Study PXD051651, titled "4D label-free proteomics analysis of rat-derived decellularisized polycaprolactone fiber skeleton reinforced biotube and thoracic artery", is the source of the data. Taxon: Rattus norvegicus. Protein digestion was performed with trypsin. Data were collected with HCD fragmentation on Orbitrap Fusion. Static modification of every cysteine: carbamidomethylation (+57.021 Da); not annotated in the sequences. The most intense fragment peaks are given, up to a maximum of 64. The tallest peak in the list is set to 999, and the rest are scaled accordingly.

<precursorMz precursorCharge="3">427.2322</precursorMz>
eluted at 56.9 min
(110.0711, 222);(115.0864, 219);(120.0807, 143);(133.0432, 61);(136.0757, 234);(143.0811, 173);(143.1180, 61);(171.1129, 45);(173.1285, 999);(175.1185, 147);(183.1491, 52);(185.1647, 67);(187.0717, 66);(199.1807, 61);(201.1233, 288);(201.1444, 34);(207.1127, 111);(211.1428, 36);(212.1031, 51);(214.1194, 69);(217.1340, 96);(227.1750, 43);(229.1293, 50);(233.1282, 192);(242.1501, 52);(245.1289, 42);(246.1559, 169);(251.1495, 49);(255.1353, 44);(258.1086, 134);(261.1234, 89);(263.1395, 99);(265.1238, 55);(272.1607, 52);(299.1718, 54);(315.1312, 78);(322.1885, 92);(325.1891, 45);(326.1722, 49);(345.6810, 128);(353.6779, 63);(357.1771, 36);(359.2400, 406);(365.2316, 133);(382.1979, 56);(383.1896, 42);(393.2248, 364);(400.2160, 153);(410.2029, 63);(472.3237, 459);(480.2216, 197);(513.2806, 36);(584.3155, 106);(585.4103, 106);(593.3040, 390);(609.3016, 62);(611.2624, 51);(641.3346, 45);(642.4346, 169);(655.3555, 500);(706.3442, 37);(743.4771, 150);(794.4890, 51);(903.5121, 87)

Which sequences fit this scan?
AAAYCTGLLLAR (confidence 99%)

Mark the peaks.
175.1185 is y1, 246.1559 is y2, 359.2400 is y3, 472.3237 is y4, 585.4103 is y5, 642.4346 is y6, 743.4771 is y7, 903.5121 is y8, 143.0811 is b2, 214.1194 is b3, 229.1293 is y2-17, 115.0864 is a2, 272.1607 is int(TGL), 133.0432 is C(cam) immonium, 136.0757 is Y immonium

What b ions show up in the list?
b2 and b3.

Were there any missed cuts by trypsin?
None were missed.

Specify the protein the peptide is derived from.
Large ribosomal subunit protein uL18 (Rpl5, P09895), residues 96 to 107 (other genes whose proteins hold it: 1).